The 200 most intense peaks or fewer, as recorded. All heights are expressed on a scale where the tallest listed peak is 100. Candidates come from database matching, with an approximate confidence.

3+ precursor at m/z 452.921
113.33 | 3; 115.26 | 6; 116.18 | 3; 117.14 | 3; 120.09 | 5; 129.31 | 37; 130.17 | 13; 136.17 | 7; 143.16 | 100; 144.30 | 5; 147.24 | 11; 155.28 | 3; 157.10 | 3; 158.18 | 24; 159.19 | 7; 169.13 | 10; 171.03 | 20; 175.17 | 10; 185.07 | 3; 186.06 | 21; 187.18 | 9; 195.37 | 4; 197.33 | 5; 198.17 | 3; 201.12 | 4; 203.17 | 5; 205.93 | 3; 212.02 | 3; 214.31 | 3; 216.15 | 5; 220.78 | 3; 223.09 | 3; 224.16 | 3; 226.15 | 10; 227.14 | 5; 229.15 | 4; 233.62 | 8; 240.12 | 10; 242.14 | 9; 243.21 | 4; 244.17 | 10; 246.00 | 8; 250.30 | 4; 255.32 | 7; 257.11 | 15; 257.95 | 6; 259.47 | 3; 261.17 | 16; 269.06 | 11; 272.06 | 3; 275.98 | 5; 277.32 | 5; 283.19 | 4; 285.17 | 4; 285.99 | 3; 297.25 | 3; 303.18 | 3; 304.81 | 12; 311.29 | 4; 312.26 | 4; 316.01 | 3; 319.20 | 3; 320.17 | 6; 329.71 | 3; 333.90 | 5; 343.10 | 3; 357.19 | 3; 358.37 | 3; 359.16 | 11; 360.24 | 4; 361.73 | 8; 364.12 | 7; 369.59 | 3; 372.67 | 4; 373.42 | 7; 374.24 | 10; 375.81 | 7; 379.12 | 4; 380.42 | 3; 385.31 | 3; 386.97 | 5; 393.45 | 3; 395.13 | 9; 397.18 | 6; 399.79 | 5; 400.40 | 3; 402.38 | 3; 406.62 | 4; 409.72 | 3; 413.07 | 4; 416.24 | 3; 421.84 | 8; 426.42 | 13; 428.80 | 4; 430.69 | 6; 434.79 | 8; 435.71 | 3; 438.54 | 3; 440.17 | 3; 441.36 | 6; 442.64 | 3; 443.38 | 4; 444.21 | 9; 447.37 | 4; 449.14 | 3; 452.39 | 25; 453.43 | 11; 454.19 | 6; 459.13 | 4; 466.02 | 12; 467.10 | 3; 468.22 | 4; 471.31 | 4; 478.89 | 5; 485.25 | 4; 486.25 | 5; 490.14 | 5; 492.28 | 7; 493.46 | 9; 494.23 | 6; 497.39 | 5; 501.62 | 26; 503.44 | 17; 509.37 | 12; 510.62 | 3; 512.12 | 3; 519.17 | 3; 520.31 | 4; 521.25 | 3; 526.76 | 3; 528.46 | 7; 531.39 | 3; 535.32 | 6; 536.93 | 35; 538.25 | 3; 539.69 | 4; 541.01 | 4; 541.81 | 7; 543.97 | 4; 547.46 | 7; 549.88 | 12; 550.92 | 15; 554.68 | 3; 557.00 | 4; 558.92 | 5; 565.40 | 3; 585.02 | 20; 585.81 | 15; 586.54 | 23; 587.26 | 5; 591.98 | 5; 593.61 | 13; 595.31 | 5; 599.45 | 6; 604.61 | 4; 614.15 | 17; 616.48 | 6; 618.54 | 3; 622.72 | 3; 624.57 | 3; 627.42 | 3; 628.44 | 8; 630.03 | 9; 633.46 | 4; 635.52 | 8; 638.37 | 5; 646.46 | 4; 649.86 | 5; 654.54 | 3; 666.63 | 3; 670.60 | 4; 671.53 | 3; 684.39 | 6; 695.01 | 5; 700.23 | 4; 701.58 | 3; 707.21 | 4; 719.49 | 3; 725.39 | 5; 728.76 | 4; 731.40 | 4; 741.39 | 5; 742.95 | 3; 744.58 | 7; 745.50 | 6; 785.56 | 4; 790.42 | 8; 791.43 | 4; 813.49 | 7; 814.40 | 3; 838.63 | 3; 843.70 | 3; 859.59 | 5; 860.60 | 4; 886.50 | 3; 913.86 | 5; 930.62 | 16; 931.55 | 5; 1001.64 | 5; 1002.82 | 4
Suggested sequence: AVNAAADKLEINK
Confidence: near certain
Molecular formula: C58H101N17O20; Calculated monoisotopic mass: 1355.7409 Da; From protein: Fe-S cluster assembly ATPase SufC (sufC, A0A1S1P444); Location: 123-135
Fragment matches: a2 (143.16), y1-H2O (129.31), y10²⁺ (536.93), y9²⁺ (501.62), b2 (171.03), y4 (503.44), y8 (930.62), y2 (261.17), a3 (257.11), y8²⁺ (466.02), y1 (147.24), y2-NH3 (244.17), y3 (374.24), y9 (1001.64), y8+i (931.55), b8 (741.39), b3 (285.17), y9+i (1002.82)

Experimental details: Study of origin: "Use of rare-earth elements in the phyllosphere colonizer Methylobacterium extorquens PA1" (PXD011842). Species of origin: Methylorubrum extorquens PA1. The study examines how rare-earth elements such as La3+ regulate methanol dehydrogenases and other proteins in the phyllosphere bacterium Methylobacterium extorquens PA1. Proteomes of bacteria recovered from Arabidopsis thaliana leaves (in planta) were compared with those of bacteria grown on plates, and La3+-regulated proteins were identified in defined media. Conditions of this sample: strain: PA1; material: bacterial cells; setting: in planta (Arabidopsis thaliana phyllosphere). The protease here was trypsin. Instrument used: Orbitrap Fusion. Fragmentation used: HCD. Fragment m/z values are accurate only to about 0.5.